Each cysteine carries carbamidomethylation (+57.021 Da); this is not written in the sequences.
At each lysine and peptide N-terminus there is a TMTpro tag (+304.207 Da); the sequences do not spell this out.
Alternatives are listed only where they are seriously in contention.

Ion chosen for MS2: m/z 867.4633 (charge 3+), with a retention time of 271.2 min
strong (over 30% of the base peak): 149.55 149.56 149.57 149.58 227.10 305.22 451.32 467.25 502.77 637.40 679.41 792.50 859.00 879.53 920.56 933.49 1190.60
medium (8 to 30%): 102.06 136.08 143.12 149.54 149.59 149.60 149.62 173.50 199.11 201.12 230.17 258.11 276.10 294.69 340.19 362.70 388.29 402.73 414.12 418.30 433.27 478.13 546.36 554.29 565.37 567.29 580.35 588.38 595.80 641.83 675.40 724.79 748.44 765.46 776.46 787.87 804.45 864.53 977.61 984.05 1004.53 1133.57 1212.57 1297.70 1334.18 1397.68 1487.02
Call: IQEEEAEGISSMLSLNNK
How sure: 99%
Mods: only the fixed ones
Mass error: +0.8 ppm
Share of listed intensity explained: 37%
Backbone bonds with an ion: 14 of 17
Organism: Mus musculus
Observed mass: 2599.368 Da
Fragment assignments: 102.06 E immonium, 258.11 int(AEG), 305.22 cleaved tag, 418.30 b(1), 451.32 y(1), 546.36 b(2), 565.37 y(2), 675.40 b(3), 679.41 y(3), 792.50 y(4), 804.45 b(4), 879.53 y(5), 933.49 b(5), 1004.53 b(6), 1133.57 b(7), 1190.60 b(8), 1297.70 y(9)

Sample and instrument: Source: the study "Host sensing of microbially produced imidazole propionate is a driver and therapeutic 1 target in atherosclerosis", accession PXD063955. The material is from Mus musculus. For digestion, trypsin was used. Mass spectrometer Orbitrap Fusion, fragmentation HCD.